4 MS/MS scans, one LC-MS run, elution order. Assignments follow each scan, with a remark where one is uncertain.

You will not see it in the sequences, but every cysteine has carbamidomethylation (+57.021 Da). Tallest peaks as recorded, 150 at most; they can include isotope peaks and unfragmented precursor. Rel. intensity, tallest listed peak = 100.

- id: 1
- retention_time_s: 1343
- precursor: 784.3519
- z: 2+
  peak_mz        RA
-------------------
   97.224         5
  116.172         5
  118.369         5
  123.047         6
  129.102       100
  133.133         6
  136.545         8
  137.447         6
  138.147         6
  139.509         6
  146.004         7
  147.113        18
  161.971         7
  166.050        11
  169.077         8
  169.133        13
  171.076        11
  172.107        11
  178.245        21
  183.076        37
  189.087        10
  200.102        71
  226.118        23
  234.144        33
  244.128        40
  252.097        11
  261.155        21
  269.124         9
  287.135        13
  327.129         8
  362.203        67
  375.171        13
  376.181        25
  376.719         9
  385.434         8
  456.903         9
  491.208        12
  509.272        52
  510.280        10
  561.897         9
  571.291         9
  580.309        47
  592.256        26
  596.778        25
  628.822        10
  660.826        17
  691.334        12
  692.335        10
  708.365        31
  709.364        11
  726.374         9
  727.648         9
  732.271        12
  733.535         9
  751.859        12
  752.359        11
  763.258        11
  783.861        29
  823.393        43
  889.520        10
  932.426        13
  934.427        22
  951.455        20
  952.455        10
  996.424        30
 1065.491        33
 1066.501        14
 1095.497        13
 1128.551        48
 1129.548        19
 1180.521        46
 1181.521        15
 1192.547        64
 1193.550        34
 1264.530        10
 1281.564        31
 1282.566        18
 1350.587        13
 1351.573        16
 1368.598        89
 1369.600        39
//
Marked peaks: [(129.10, "y1-H2O"), (147.11, "y1"), (234.14, "y2"), (362.20, "y4"), (509.27, "y5"), (580.31, "y6"), (691.33, "y7-NH3"), (692.34, "y7-NH3 isotope"), (708.37, "y7"), (709.36, "y7 isotope"), (823.39, "y8"), (934.43, "y9-NH3"), (951.46, "y9"), (952.46, "y9 isotope")]
Peptide: AN[Deamidated]ANNEQDQAFGASK via the M+2 peak - weak; else ANAN[Deamidated]NEQDQAFGASK via the M+2 peak - very weak; else ANANNEQDQAFGASK via the M+3 peak - very weak; else ANANN[Deamidated]EQDQAFGASK via the M+2 peak - very weak
A deamidated peptide is hard to tell from a heavier isotope of the unmodified one.
Protein match: Trypsin (CTM46_07935, A0A2D3LL73) | Protein positions: 676-690

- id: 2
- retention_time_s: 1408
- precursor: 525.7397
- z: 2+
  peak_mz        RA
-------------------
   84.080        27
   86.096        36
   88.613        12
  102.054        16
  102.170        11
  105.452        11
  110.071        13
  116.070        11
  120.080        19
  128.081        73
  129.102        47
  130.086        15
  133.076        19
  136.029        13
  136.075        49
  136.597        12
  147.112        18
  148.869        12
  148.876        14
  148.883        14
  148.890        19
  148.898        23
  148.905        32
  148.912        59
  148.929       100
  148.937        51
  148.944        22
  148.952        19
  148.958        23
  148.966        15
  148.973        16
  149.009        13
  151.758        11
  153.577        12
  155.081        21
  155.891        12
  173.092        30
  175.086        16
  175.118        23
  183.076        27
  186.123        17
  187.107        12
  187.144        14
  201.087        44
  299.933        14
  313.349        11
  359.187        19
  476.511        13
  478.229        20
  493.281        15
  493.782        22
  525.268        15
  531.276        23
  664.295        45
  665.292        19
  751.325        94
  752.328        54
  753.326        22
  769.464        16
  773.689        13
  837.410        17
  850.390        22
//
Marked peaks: [(84.08, "immonium K-NH3"), (102.05, "a1"), (129.10, "y1-H2O"), (130.09, "y1-NH3"), (147.11, "y1"), (173.09, "a2"), (183.08, "b2-H2O"), (201.09, "b2"), (478.23, "y3"), (664.30, "y5"), (665.29, "y5 isotope"), (751.33, "y6"), (752.33, "y6 isotope"), (753.33, "y6 2nd isotope"), (850.39, "y7")]
Peptide: EAVSGEW[Oxidation]EK - moderate

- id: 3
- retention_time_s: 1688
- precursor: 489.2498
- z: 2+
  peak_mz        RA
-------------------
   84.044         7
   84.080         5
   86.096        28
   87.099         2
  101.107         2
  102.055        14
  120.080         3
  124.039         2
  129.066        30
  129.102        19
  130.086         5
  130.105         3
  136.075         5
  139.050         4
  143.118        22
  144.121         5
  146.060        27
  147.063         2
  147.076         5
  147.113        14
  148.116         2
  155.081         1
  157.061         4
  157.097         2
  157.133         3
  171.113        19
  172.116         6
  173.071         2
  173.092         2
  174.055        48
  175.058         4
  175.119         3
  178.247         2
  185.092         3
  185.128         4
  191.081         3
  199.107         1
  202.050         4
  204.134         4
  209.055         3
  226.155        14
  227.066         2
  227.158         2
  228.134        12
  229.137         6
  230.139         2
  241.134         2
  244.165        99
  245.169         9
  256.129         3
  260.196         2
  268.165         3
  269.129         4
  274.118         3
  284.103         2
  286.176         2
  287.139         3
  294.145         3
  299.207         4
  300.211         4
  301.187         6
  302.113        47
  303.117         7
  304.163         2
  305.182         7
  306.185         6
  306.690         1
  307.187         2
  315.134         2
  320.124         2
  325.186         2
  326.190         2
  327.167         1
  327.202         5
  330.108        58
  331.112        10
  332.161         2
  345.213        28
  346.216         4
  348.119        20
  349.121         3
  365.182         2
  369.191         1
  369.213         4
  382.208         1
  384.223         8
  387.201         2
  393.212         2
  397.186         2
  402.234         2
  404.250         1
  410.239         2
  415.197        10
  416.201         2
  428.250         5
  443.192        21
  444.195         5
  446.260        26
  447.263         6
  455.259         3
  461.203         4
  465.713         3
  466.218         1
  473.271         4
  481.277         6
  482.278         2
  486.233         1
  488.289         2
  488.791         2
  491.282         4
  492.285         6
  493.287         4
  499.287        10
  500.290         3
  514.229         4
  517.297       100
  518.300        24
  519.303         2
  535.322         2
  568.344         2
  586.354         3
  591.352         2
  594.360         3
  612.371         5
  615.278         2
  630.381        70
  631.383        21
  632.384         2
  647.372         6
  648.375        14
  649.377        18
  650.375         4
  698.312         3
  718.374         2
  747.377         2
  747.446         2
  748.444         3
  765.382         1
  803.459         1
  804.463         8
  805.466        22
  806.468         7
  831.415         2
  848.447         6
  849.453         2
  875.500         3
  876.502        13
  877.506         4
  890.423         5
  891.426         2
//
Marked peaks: [(84.04, "immonium E-H2O"), (84.08, "immonium K-NH3"), (86.10, "immonium L/I"), (87.10, "immonium L/I isotope"), (101.11, "immonium K"), (102.06, "a1"), (129.10, "y1-H2O"), (130.09, "y1-NH3"), (130.11, "y1-H2O isotope"), (147.11, "y1"), (148.12, "y1 isotope"), (155.08, "internal AT-H2O"), (157.13, "internal IA-CO"), (171.11, "internal TP-CO"), (172.12, "internal TP-CO isotope"), (173.09, "internal AT"), (185.13, "internal IA"), (199.11, "internal TP"), (226.16, "y2-H2O"), (227.16, "y2-H2O isotope"), (244.17, "y2"), (245.17, "y2 isotope"), (268.17, "internal IAT-H2O"), (286.18, "internal IAT"), (304.16, "internal W[Dioxidation]I-CO"), (320.12, "a2"), (327.20, "y3-H2O"), (330.11, "b2-H2O"), (331.11, "b2-H2O isotope"), (332.16, "internal W[Dioxidation]I"), (345.21, "y3"), (346.22, "y3 isotope"), (348.12, "b2"), (349.12, "b2 isotope"), (428.25, "y4-H2O"), (443.19, "b3-H2O"), (444.20, "b3-H2O isotope"), (446.26, "y4"), (447.26, "y4 isotope"), (461.20, "b3"), (499.29, "y5-H2O"), (500.29, "y5-H2O isotope"), (514.23, "b4-H2O"), (517.30, "y5"), (518.30, "y5 isotope"), (519.30, "y5 2nd isotope"), (612.37, "y6-H2O"), (615.28, "b5-H2O"), (630.38, "y6"), (631.38, "y6 isotope"), (632.38, "y6 2nd isotope"), (848.45, "y7"), (849.45, "y7 isotope")]
Peptide: EW[Dioxidation]IATTPK - strong
Chemical formula: C44H68N10O15 | Explained intensity: 57% | Stretches of unproven order: none

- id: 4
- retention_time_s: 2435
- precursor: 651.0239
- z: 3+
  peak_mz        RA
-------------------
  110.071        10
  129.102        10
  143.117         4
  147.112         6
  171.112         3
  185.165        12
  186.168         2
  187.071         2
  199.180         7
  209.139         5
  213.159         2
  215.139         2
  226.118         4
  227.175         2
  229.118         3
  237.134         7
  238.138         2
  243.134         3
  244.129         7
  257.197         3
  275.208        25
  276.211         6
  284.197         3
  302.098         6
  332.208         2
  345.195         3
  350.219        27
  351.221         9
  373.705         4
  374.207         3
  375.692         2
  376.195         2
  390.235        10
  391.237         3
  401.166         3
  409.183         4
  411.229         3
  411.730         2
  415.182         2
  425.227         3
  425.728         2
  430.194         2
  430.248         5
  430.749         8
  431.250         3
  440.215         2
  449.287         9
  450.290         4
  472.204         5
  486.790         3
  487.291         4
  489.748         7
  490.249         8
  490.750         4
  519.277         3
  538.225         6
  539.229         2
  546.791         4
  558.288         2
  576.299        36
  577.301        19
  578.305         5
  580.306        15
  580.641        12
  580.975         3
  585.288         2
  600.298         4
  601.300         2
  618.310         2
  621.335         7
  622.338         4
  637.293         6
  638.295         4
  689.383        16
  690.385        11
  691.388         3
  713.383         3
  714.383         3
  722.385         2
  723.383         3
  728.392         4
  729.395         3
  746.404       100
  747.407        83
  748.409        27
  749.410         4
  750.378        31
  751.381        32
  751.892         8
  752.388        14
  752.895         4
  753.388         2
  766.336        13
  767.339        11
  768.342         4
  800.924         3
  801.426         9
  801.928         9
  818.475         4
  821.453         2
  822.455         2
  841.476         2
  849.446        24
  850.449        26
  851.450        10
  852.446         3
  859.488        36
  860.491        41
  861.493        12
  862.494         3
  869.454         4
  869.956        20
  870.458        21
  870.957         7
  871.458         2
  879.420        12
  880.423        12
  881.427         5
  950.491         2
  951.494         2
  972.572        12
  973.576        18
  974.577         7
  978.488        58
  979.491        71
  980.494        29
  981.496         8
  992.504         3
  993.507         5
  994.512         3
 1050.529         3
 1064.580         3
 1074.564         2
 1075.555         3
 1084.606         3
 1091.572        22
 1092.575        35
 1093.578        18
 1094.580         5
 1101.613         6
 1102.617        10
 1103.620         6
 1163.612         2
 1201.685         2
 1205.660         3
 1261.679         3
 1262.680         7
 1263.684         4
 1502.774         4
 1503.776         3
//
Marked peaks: no assignments
Peptide: none found

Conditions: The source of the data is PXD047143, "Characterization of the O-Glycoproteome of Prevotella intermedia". Origin (species): Prevotella intermedia ATCC 25611 = DSM 20706. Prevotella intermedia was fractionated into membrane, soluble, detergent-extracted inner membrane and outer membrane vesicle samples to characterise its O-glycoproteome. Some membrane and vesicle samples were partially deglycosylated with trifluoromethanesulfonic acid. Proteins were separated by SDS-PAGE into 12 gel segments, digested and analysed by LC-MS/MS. The sample: strain: ATCC 25611. Protease: trypsin. Analysis was carried out on Orbitrap Fusion Lumos.